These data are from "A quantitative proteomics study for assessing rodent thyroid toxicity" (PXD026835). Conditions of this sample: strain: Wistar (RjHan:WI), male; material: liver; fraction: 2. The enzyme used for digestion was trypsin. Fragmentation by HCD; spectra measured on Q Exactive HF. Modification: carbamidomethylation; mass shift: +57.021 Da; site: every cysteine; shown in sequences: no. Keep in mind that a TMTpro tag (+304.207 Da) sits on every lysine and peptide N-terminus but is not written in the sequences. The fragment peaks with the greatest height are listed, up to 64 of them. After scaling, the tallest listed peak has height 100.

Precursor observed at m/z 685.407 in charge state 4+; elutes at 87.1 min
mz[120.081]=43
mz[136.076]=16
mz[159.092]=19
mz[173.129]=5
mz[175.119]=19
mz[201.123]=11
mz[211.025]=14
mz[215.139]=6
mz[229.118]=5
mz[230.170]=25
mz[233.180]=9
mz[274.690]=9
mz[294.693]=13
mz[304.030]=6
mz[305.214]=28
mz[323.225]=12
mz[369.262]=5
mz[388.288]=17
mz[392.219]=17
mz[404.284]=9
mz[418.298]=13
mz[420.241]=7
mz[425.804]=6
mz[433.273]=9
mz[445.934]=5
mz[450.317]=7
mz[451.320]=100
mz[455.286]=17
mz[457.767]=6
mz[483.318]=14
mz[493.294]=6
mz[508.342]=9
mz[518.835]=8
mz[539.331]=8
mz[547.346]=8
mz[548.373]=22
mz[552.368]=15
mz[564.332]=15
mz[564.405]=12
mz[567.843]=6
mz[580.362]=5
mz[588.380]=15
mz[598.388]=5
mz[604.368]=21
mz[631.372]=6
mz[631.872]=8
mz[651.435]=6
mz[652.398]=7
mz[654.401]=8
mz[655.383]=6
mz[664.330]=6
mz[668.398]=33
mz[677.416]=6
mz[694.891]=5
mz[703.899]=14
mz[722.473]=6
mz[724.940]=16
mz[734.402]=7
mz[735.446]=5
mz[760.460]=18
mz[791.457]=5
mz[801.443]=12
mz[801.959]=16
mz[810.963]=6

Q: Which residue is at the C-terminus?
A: Lysine, written K.

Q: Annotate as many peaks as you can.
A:
| m/z | ion |
|---|---|
| 451.320 | y1 |
| 120.081 | immonium F |
| 668.398 | b7²⁺ |
| 305.214 | cleaved tag |
| 604.368 | b6²⁺ |
| 760.460 | b9²⁺ |
| 724.940 | b8²⁺ |
| 588.380 | y2 |
| 483.318 | b3²⁺ |
| 294.693 | y2²⁺ |
| 518.835 | b4²⁺ |
| 547.346 | b5²⁺ |
| 425.804 | b2²⁺ |
| 735.446 | y3 |
| 369.262 | b1²⁺ |

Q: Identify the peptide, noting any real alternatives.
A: KLDAGNQLALIEEFHK
Assignment confidence: confident, 99%

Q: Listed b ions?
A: b1, b2, b3, b4, b5, b6, b7, b8 and b9.

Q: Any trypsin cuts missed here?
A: n = 1; after K1.

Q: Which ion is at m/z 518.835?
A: The peak at m/z 518.835 belongs to b4²⁺, i.e. the first 4 residues (KLDA), charge 2+.

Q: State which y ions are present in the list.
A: y1, y2 and y3.